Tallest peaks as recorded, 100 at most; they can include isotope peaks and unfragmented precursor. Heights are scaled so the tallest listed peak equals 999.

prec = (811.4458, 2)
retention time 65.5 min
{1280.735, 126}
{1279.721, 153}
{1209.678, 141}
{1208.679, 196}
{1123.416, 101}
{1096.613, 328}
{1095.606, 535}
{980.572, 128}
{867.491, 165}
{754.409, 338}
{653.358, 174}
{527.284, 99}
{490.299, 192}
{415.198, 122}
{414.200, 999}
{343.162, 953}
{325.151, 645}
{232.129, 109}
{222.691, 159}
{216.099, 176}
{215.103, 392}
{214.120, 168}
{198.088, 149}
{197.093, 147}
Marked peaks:
* 197.093 = b2-H2O
* 198.088 = int. SQ-H2O
* 215.103 = b2
* 216.099 = int. SQ
* 325.151 = b3-H2O
* 343.162 = b3
* 414.200 = b4
* 490.299 = y4
* 527.284 = b5
* 653.358 = y5
* 754.409 = y6
* 867.491 = y7
* 980.572 = y8
* 1095.606 = y9
* 1096.613 = y9 13C
* 1208.679 = y10
* 1209.678 = y10 13C
* 1279.721 = y11
* 1280.735 = y11 13C
Best match: [Formyl]-VSQALDILTYTNKK
Posterior probability: 85%
Modified residues: formylation on the N-terminus
Monoisotopic mass: 1620.8723 Da
Bond coverage: 9 of 13
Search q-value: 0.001

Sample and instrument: Digest: trypsin. The data were collected using HCD fragmentation.